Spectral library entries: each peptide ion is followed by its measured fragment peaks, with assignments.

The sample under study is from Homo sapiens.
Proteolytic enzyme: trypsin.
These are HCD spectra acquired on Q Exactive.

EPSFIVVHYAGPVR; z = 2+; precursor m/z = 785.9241
799.4234/1.00 (y7)
207.1132/0.94 (SF-CO internal)
997.5608/0.93 (y9)
898.4919/0.85 (y8)
415.1987/0.61
443.1935/0.60 (b4-H2O)
662.3641/0.53 (y6)
556.2794/0.46 (b5-H2O)
120.0814/0.43 (imm. F)
499.3017/0.34 (y5)
296.1248/0.30 (b3-H2O)
175.1192/0.30 (y1)
1110.6454/0.30 (y10)
528.2838/0.29
235.1082/0.26 (SF internal)
428.2629/0.25 (y4)
777.4200/0.23 (p-NH3++)
425.1833/0.21
400.2170/0.20 (y7++)
655.3472/0.20 (b6-H2O)
209.0925/0.19 (b2-H2O)
199.1081/0.19 (a2)
776.9203/0.18 (p-H2O++)
189.1026/0.18
332.1610/0.17 (PSF internal)
397.1889/0.17
110.0720/0.16 (imm. H)
302.2440/0.15
136.0761/0.14 (imm. Y)
181.0977/0.11
445.2454/0.11 (PSFI internal)
278.1137/0.10
157.1337/0.10
314.1519/0.10 (PSF-H2O internal)
303.1783/0.10
237.1354/0.10 (VH internal)
461.2040/0.10 (b4)
555.8281/0.10 (y10++)
348.1928/0.09 (SFI internal)
1344.7412/0.09 (y12)
417.2493/0.08
574.2901/0.08 (b5)
261.1603/0.07 (FI internal)
544.3129/0.07 (PSFIV internal)
449.7491/0.07 (y8++)
268.1288/0.07
546.2922/0.07 (a5)
302.4042/0.07
371.2398/0.07 (y3)
227.1027/0.07 (b2)
721.4030/0.07 (y13++)
189.1601/0.06
659.3465/0.06
301.1296/0.06 (HY internal)
185.1652/0.06 (IV-CO internal)
129.1028/0.06
185.1288/0.06
1257.7111/0.06 (y11)
202.0822/0.06
320.1974/0.05
411.2355/0.05 (y4-NH3)
673.3621/0.05 (b6)
588.3119/0.05
314.1339/0.05 (b3)
354.2146/0.05 (y3-NH3)
488.3083/0.05
782.3953/0.05 (y7-NH3)
233.1650/0.05 (FI-CO internal)
185.0922/0.04 (PS internal)
482.2718/0.04 (y5-NH3)
271.1411/0.04
891.4719/0.04 (b8-H2O)
1136.5299/0.04
336.2023/0.04 (VVH internal)
201.1236/0.04
517.2752/0.04
672.8755/0.04 (y12++)
499.7852/0.04
213.1602/0.04 (IV internal)
187.1446/0.04
625.3091/0.04
447.2603/0.04 (SFIV internal)
130.0867/0.04
110.8373/0.04
959.5097/0.04
162.0918/0.04
643.3822/0.03 (PSFIVV internal)
768.4161/0.03
161.1076/0.03
254.1500/0.03 (GPV internal)
158.0927/0.03 (y1-NH3)
112.0875/0.03 (imm. R-NH3)
215.1395/0.03
273.1347/0.03 (HY-CO internal)
627.3546/0.03
881.4663/0.03 (y8-NH3)
155.0821/0.03 (GP internal)
516.3203/0.03
101.0716/0.03
147.1132/0.03
Confidence: firm, 99%

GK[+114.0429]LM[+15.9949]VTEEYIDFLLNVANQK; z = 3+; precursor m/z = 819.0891
120.0814/1.00 (imm. F)
136.0762/0.88 (imm. Y)
389.2154/0.66 (y3)
460.2528/0.47 (y4)
673.3655/0.46 (y6)
786.4498/0.44 (y7)
143.1184/0.27 (VA-CO internal)
110.0720/0.24
187.1447/0.24
147.1133/0.21 (y1)
129.1028/0.20 (y1-H2O)
258.1452/0.19 (y2-NH3)
228.1346/0.19 (LN internal)
263.1029/0.17 (DF internal)
175.1194/0.17
559.3228/0.16 (y5)
101.0717/0.16 (imm. Q)
376.1879/0.16 (IDF internal)
1018.4913/0.15 (b8)
372.1885/0.15 (y3-NH3)
243.1091/0.14 (NQ internal)
899.5355/0.14 (y8)
249.1602/0.14 (YI-CO internal)
199.1807/0.14 (LL-CO internal)
659.3577/0.14 (b5)
275.1717/0.13 (y2)
201.1237/0.13 (VT internal)
215.1395/0.13
392.1827/0.12 (YID internal)
130.0869/0.12 (y1-NH3)
200.1396/0.12 (LN-CO internal)
231.0981/0.12 (TE internal)
214.1189/0.12 (NV internal)
1181.5569/0.12 (b9)
235.1081/0.12 (DF-CO internal)
171.1131/0.11 (VA internal)
360.1407/0.11 (TEE internal)
257.1613/0.11 (y2-H2O)
355.1615/0.11
261.1604/0.11 (FL internal)
102.0557/0.11 (imm. E)
233.1654/0.11 (FL-CO internal)
1161.6315/0.10 (y10)
229.1188/0.10 (ID internal)
227.1758/0.10 (LL internal)
413.2513/0.10 (b3)
327.2036/0.09 (LNV internal)
183.1133/0.09 (VT-H2O internal)
300.1681/0.09 (b2)
443.2264/0.08 (y4-NH3)
656.3401/0.08 (y6-NH3)
560.2829/0.08 (b4)
285.1564/0.08 (NVA internal)
186.1244/0.08 (NV-CO internal)
226.0830/0.08
714.3808/0.08
827.4677/0.07
277.1554/0.07 (YI internal)
500.3556/0.07
354.1796/0.07
197.1292/0.06
595.3588/0.06 (b5-CH4SO)
360.1948/0.06 (LM[+15.9949]V internal)
637.4191/0.06
216.0983/0.06
778.3815/0.06
940.5516/0.06
242.1503/0.06
293.1141/0.06 (EY internal)
341.2192/0.06 (LLN internal)
129.0667/0.06
1046.6044/0.06 (y9)
943.5052/0.06
180.1021/0.06
288.2035/0.06
679.3096/0.06
259.0927/0.06 (EE internal)
769.4230/0.06 (y7-NH3)
240.1347/0.06
185.1652/0.05
185.1288/0.05
261.1262/0.05 (LM[+15.9949] internal)
203.1034/0.05 (TE-CO internal)
615.3109/0.05
705.3384/0.05 (b11++)
760.4001/0.05 (b6)
247.1105/0.05 (M[+15.9949]V internal)
265.1192/0.05 (EY-CO internal)
213.0874/0.05 (TE-H2O internal)
891.4598/0.05
397.1982/0.05
562.2948/0.05
509.7498/0.04 (b8++)
173.1290/0.04 (VT-CO internal)
489.2725/0.04 (IDFL internal)
938.4415/0.04
132.0773/0.04
103.0550/0.04
500.2864/0.04
1067.6205/0.04
Confidence: firm, 99%

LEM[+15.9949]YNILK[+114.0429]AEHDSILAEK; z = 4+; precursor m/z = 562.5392
187.1446/1.00
677.8535/0.99 (y11++)
129.1028/0.81 (y1-H2O)
136.0762/0.81 (imm. Y)
215.1395/0.80 (a2)
147.1133/0.73 (y1)
110.0720/0.71 (imm. H)
130.0867/0.57 (y1-NH3)
734.3954/0.57 (y12++)
675.4072/0.56
538.3481/0.56
347.1933/0.52 (y3)
175.1193/0.50
684.4502/0.49
157.1340/0.49
470.2634/0.47
338.2070/0.42
258.1453/0.42 (y2-H2O)
185.1289/0.41
120.0813/0.39
460.2776/0.39 (y4)
667.2776/0.37 (b5)
276.1560/0.35 (y2)
456.7444/0.34 (y8++)
259.0751/0.34
102.0557/0.32 (imm. E)
189.1603/0.32
243.1343/0.30 (b2)
505.7801/0.29
1112.5618/0.28 (y10)
425.1491/0.27 (M[+15.9949]YN internal)
200.1396/0.27
390.1708/0.26 (b3)
683.4482/0.26
278.1138/0.25
556.7842/0.25 (y10++)
271.1405/0.25
912.4845/0.24 (y8)
660.3940/0.23 (y6)
775.4225/0.23 (y7)
780.3612/0.22 (b6)
101.0717/0.21
143.1183/0.20
283.1126/0.20
939.5108/0.19
311.1065/0.19
197.1287/0.19
195.0765/0.18
838.4749/0.18
288.2034/0.18
401.2884/0.17
199.1808/0.16
649.3334/0.16
277.0855/0.16
225.0983/0.16
311.6312/0.15
553.3167/0.15
895.4239/0.15
240.1347/0.15
419.7383/0.15
649.2661/0.14 (b5-H2O)
710.9027/0.14
228.1349/0.14
908.5428/0.13
286.1767/0.13
791.4389/0.13 (y13++ 13C)
1008.5125/0.13
454.7739/0.13
214.1190/0.13
505.2988/0.13
183.1132/0.12
268.1664/0.12
283.1412/0.12
107.0498/0.12
167.0820/0.12
603.2780/0.12 (b5-CH4SO)
1041.5198/0.12 (y9)
213.0875/0.12
790.9365/0.12 (y13++)
500.3564/0.12
847.9594/0.12 (y14++)
177.1028/0.11
142.1232/0.11
403.2357/0.11
219.1131/0.11
141.1028/0.11
766.3746/0.11
356.2294/0.11
172.1335/0.11
637.4160/0.11
650.2546/0.10 (b5-NH3)
171.1133/0.10
220.0120/0.10
115.0509/0.10
716.3629/0.10 (b6-CH4SO)
227.1757/0.10
433.2306/0.10
934.5169/0.10
1010.5541/0.10
220.0259/0.10
Confidence: firm, 99%

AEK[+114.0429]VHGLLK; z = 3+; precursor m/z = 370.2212
285.0102/1.00
355.0706/0.98
129.1028/0.66 (y1-H2O)
110.0720/0.45 (imm. H)
147.1132/0.44 (y1)
130.0868/0.42 (y1-NH3)
173.0925/0.39 (a2)
120.0814/0.28
303.0208/0.23
426.2775/0.22
115.0508/0.19
351.9155/0.19
430.3033/0.18 (y4)
567.3630/0.18 (y5)
141.1026/0.18
102.0557/0.17 (imm. E)
481.7939/0.17
173.1288/0.15
201.0873/0.14 (b2)
351.2144/0.14
352.1391/0.14
339.2069/0.13
268.9789/0.13
260.1974/0.12 (y2)
352.1768/0.12
155.0819/0.12
373.0814/0.12
136.0761/0.11
175.1193/0.11
167.0557/0.11
308.1716/0.10 (HGL internal)
299.0617/0.10
218.5821/0.10
666.4314/0.09 (y6)
332.2065/0.08
284.1843/0.07 (y5++)
288.2036/0.07
262.0141/0.07
195.0882/0.07
228.0089/0.06
421.2569/0.06 (HGLL internal)
262.1521/0.06
397.7669/0.05
201.1235/0.05
297.1563/0.05
334.1290/0.05
237.1350/0.05
184.0972/0.05
497.8062/0.05
386.2043/0.05
239.1139/0.04
315.1672/0.04
490.7989/0.04
382.7256/0.04
240.1350/0.04
168.0554/0.04
171.1128/0.04
251.1503/0.04
157.1339/0.04
101.1080/0.04 (imm. K)
128.0712/0.04
244.0031/0.04
451.2673/0.04
334.1653/0.04
323.1493/0.04
158.0450/0.04
143.1183/0.04
242.1865/0.03 (y2-H2O)
351.9900/0.03
321.5315/0.03
454.7885/0.03 (y7++)
116.0712/0.03
183.1494/0.03
705.4421/0.03
394.7432/0.03
439.2669/0.03
373.2813/0.03 (y3)
184.0181/0.03
115.0872/0.03
200.0128/0.03
271.1402/0.03
342.2146/0.03
256.0032/0.03
223.1555/0.03
290.1613/0.03
333.7187/0.03 (y6++)
453.2819/0.03
172.1336/0.03
114.0919/0.03
149.0452/0.03
209.1396/0.03
354.2144/0.03
352.1957/0.03
335.1490/0.03
520.3270/0.03
549.3524/0.03
166.0615/0.03
266.9995/0.03
189.1601/0.03
127.0871/0.03
Confidence: firm, 99%

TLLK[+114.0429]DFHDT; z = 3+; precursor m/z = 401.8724
187.1446/1.00 (a2)
202.1078/0.61
110.0720/0.39 (imm. H)
129.1028/0.34
214.1080/0.26
115.0509/0.26
372.7114/0.25
215.1395/0.21 (b2)
102.0557/0.18 (y1-H2O)
351.6882/0.18
189.1602/0.17
123.1174/0.16
130.0869/0.14
344.2005/0.14
196.0972/0.13
101.0717/0.13
147.1132/0.13
687.3941/0.12
367.1399/0.12
349.1292/0.12
141.1027/0.12
431.2990/0.11
374.2774/0.11
634.2481/0.10 (y5)
120.0814/0.10 (imm. F)
323.1773/0.10
253.0943/0.09
199.1807/0.09
143.1186/0.09
372.1525/0.09 (y3)
400.1620/0.08 (DFH internal)
175.1195/0.07
201.1236/0.07
333.6776/0.07
123.0809/0.07
285.1348/0.07
466.7299/0.06
363.7060/0.06
218.5291/0.06
321.1339/0.06
214.1191/0.06
339.1448/0.06
342.6830/0.06
271.1406/0.06
317.2558/0.06
168.1027/0.05
136.0762/0.05
385.1505/0.05
542.3323/0.05
172.1333/0.05
169.1339/0.05
235.0929/0.05 (y2)
142.1234/0.05
162.0764/0.05
519.2217/0.04 (y4)
332.2297/0.04
503.3201/0.04
314.0451/0.04
324.6724/0.04
515.1912/0.04 (DFHD internal)
367.1033/0.04
217.0824/0.04 (y2-H2O)
384.0522/0.04
120.0661/0.04 (y1)
410.1870/0.04
239.0946/0.04
331.1186/0.04
218.5156/0.04
281.1024/0.04
303.1230/0.04
337.1290/0.04
744.4155/0.04
242.1026/0.03
495.2401/0.03 (y7++)
294.0554/0.03
356.0557/0.03
153.0552/0.03
485.3093/0.03
155.0706/0.03
312.0301/0.03
243.1584/0.03
244.1659/0.03
443.2632/0.03
560.3428/0.03
295.1037/0.03
407.1992/0.03
169.0862/0.03
296.0348/0.03
355.2034/0.03
819.3663/0.03
319.1187/0.03
195.0877/0.03
284.1863/0.03
109.0655/0.03
310.0500/0.03
268.0399/0.03
253.1302/0.03
266.0236/0.03
302.4028/0.03
187.1082/0.03
Confidence: firm, 99%

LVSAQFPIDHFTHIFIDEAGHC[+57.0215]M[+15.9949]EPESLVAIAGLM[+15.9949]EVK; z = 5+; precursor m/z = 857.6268
692.3672/1.00 (y6)
763.4048/0.85 (y7)
185.1654/0.67 (a2)
120.0814/0.55 (imm. F)
213.1602/0.43 (b2)
157.1341/0.41 (AI-CO internal)
136.0762/0.40
296.1248/0.38 (PES-H2O internal)
628.3692/0.37 (y6-CH4SO)
947.5275/0.34 (y9)
783.0688/0.32
699.4078/0.31 (y7-CH4SO)
1042.8141/0.31 (b27+++ 13C)
147.1133/0.31 (y1)
876.4906/0.31 (y8)
185.1290/0.29 (AI internal)
187.1444/0.29
1036.4773/0.27
314.1351/0.22 (PES internal)
1406.6526/0.21 (b24++)
938.1038/0.20 (b24+++)
201.1238/0.20 (SL internal)
883.5293/0.19 (y9-CH4SO)
101.0717/0.17 (imm. Q)
175.1194/0.17
129.1029/0.16 (y1-H2O)
246.1815/0.15 (y2)
215.1396/0.15
804.4244/0.14 (b14++ 13C)
1013.4655/0.14 (b26+++)
110.0720/0.14 (imm. H)
130.0867/0.14 (y1-NH3)
227.1030/0.14 (EP internal)
143.1185/0.14 (VA-CO internal)
803.9254/0.13 (b14++)
1042.4829/0.13 (b27+++)
287.1355/0.13 (SAQ internal)
635.3479/0.13 (y5)
747.3839/0.12 (b13++)
171.1133/0.12 (VA internal)
522.2623/0.12 (y4)
353.2185/0.12 (b4-H2O)
966.0929/0.11
1074.5078/0.11
375.2260/0.11 (y3)
812.4940/0.11 (y8-CH4SO)
199.1807/0.11
173.1290/0.11 (SL-CO internal)
646.3590/0.11 (b6)
300.1918/0.11 (b3)
302.4018/0.10
992.0211/0.10
277.0862/0.10 (M[+15.9949]E internal)
242.1497/0.09 (IAG internal)
867.7191/0.09
1231.5341/0.09
877.9596/0.08
230.1143/0.08
226.1192/0.08
282.1824/0.08 (b3-H2O)
1061.5438/0.08
159.0769/0.08 (SA internal)
227.1762/0.08
934.0043/0.08 (b16++)
438.7476/0.07 (y8++)
1030.8081/0.07
159.0922/0.07
900.4095/0.07
286.1401/0.07
1448.6356/0.07
1554.7091/0.07 (b27-NH3++)
447.1920/0.07 (GLM[+15.9949]E internal)
382.2067/0.07 (y7++)
637.4159/0.07
183.1132/0.07 (SL-H2O internal)
199.1081/0.07 (EP-CO internal)
229.1187/0.06 (ID internal)
499.2905/0.06 (b5)
1046.5946/0.06 (y10)
564.2822/0.06
1080.5139/0.06
400.2212/0.06
102.0559/0.06 (imm. E)
1300.5754/0.06
878.4764/0.06
243.1344/0.06
1033.8180/0.06
326.1723/0.06 (PID internal)
777.3911/0.06
155.1184/0.06
970.4542/0.06 (b25+++)
187.1082/0.06 (VS internal)
500.2864/0.06
284.1977/0.06 (LVA internal)
261.1599/0.05 (IF internal)
972.0974/0.05
1120.0712/0.05 (b20++)
1241.0402/0.05
458.2628/0.05 (y4-CH4SO)
482.2637/0.05 (b5-NH3)
Confidence: firm, 99%